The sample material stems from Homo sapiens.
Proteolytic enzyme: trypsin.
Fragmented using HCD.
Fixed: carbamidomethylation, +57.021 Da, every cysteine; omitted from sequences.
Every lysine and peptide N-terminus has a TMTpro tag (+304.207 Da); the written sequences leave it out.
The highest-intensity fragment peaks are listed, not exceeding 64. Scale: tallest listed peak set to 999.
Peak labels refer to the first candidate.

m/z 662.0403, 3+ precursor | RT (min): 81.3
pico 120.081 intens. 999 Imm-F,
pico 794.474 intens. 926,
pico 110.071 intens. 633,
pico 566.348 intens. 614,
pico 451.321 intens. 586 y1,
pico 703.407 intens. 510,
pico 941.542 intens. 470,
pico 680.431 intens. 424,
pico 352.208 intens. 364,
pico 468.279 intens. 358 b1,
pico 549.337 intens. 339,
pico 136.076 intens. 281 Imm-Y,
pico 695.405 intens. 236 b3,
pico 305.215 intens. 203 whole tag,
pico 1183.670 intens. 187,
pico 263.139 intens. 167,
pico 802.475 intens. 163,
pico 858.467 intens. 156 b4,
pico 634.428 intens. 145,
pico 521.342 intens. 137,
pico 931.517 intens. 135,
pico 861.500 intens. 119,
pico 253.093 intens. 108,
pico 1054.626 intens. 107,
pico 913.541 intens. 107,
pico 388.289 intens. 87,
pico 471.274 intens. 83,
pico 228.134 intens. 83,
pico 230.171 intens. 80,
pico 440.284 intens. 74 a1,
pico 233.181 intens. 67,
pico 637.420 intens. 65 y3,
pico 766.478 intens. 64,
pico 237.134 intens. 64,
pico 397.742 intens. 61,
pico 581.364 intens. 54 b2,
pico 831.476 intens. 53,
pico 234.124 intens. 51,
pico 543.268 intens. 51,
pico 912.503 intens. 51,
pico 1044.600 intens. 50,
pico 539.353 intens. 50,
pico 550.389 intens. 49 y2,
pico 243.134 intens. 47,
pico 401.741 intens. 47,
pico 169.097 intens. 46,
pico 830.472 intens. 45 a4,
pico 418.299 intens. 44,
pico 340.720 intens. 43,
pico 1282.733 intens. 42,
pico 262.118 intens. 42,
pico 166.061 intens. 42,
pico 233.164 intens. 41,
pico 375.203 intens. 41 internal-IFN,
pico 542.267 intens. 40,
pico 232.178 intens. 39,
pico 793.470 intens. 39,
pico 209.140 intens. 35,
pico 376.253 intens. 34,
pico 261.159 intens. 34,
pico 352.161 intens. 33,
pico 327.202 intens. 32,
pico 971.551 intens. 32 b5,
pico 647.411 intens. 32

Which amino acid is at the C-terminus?
It is lysine (K).

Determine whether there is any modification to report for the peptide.
No modification to report.

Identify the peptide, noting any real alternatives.
  YINYIFNDSVK (0.99)
Apparently also in the isolation window: YVLNFLEVHDK/3 at m/z 662.38, with y2 566.348, b3 680.431, y3 703.407, b4 794.474, y4 802.475, y5 931.517, b5 941.542, y6 1044.600, b6 1054.626, b7 1183.670, b8 1282.733